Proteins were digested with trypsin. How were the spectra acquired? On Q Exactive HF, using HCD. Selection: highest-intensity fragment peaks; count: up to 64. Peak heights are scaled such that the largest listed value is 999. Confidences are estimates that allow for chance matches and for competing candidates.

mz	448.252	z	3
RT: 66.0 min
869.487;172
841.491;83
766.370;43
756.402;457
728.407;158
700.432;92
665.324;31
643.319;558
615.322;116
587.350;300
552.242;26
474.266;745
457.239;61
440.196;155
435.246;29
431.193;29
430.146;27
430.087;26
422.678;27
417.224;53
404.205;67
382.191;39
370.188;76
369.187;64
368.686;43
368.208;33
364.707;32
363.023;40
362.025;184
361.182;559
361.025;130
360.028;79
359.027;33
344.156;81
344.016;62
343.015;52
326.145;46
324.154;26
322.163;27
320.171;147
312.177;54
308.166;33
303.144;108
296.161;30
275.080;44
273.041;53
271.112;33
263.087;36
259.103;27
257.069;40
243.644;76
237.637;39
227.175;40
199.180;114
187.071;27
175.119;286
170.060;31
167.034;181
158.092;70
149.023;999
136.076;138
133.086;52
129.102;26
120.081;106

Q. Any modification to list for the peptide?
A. No, none.

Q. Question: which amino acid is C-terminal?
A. Arginine, i.e. R.

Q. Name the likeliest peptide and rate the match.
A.
  YRPPELLLGER (very high, 99%)

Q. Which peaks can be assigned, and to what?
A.
175.12 → y1
361.18 → y3
474.27 → y4
237.64 → y4++
587.35 → y5
700.43 → y6
320.17 → b2
417.22 → b3
643.32 → b5
322.16 → b5++
756.40 → b6
869.49 → b7
435.25 → b7++
158.09 → y1-NH3
344.16 → y3-NH3
457.24 → y4-NH3
303.14 → b2-NH3
370.19 → b6-NH3++
615.32 → a5
728.41 → a6
841.49 → a7
187.07 → internal-GE
199.18 → internal-LL-CO
227.18 → internal-LL
324.15 → internal-PPE
136.08 → imm Y

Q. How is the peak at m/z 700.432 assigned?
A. The peak at m/z 700.432 comes from y6, that is, the last 6 residues (LLLGER), charge 1+.

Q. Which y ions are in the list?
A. y1, y3, y4, y5 and y6.